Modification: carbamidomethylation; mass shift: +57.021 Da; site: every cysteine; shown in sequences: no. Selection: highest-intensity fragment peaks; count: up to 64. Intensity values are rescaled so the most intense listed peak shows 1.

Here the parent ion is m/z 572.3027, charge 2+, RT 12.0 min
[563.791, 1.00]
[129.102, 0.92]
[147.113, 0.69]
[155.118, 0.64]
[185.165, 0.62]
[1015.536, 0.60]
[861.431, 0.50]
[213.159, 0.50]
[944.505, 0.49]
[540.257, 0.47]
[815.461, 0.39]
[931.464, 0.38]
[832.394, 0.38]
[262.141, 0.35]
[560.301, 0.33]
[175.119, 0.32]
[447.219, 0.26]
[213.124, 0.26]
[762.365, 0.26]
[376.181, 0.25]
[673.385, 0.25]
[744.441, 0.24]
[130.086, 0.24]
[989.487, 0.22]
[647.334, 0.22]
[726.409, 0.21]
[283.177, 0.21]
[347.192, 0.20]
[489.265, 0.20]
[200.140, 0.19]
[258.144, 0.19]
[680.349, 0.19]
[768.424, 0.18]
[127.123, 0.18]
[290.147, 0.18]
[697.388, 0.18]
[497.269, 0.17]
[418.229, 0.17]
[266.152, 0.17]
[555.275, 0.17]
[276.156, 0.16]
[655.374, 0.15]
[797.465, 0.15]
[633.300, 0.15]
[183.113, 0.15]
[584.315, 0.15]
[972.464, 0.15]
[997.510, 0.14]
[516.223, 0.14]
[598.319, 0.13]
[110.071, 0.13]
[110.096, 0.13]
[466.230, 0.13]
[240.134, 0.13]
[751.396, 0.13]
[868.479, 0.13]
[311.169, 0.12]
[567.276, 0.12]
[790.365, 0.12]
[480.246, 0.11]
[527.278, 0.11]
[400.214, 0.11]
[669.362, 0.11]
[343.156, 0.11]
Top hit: (+26.02)-KQVDSLANDK (confidence 90%)
Error: -2.0 ppm
Explained intensity: 45%
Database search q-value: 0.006
Protein match: KRT4 protein (KRT4, A4IFP2)
Protein positions: 207-216
Species: Bos taurus
Observed mass: 1142.591 Da
Residues the ladder does not order: none
Peaks accounted for: precursor-NH3++ at 563.791; y1-H2O+ at 129.102; y1+ at 147.113; b1+ at 155.118; y8+ at 861.431; y2+ at 262.141; y5+ at 560.301; y4+ at 447.219; y7+ at 762.365; y3+ at 376.181; y1-NH3+ at 130.086; y9+ at 989.487; y6+ at 647.334; b2+ at 283.177; b7+ at 768.424; a1+ at 127.123; b6+ at 697.388; b4+ at 497.269; b2-NH3+ at 266.152; y9-NH3+ at 972.464; b7-NH3+ at 751.396; b5-NH3+ at 567.276; b4-NH3+ at 480.246

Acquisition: The sample derives from Bos taurus. Experimental condition: strain: Holstein; material: rumen epithelium. Enzyme used for proteolysis: trypsin. MS/MS on Q Exactive HF, fragmentation by HCD.